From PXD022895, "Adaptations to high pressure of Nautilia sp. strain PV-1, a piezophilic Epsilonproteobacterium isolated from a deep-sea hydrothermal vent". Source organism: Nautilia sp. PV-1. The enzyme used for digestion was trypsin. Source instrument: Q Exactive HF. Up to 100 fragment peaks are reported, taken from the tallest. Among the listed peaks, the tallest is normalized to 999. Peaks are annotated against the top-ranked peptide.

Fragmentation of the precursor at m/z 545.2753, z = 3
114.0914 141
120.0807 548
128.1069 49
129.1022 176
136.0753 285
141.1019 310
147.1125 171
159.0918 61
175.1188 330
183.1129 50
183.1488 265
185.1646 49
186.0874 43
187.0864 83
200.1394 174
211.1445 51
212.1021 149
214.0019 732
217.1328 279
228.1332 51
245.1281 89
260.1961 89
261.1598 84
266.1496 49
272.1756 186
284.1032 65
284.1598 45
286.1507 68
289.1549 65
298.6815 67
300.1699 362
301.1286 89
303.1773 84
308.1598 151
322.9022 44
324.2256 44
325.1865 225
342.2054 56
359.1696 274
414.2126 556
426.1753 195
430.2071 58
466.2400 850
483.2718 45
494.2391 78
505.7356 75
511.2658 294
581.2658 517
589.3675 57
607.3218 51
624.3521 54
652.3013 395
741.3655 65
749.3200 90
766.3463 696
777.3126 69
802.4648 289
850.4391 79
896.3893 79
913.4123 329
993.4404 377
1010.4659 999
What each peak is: 1010.4659 y8, 466.2400 y3, 766.3463 y6, 414.2126 b3, 120.0807 F immonium, 581.2658 y4, 652.3013 y5, 993.4404 y8-NH3, 300.1699 b2, 175.1188 y1, 913.4123 y7, 511.2658 b4, 136.0753 Y immonium, 217.1328 int. PF-CO, 359.1696 int. PFN, 183.1488 int. PL-CO, 325.1865 int. NPL, 272.1756 a2, 212.1021 int. NP, 749.3200 y6-NH3, 245.1281 int. PF, 301.1286 int. WN, 303.1773 y2, 896.3893 y7-NH3, 494.2391 b4-NH3, 505.7356 y8++, 286.1507 y2-NH3, 159.0918 W immonium, 430.2071 int. PFNA, 624.3521 b5, 607.3218 b5-NH3, 211.1445 int. PL, 483.2718 a4, 186.0874 int. NA
Candidate: LWNPLPFNADYQR - 99%
Mods: none; Elemental formula: C77H108N20O20; Theoretical neutral mass: 1632.8049 Da; Precursor mass error: -0.5 ppm; Explained intensity: 72%; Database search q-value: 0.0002; From protein: Transglutaminase family protein (NAMH_1291, B9L5P6); Observed mass: 1632.804 Da; Order not fixed by the main ion series: L1-W2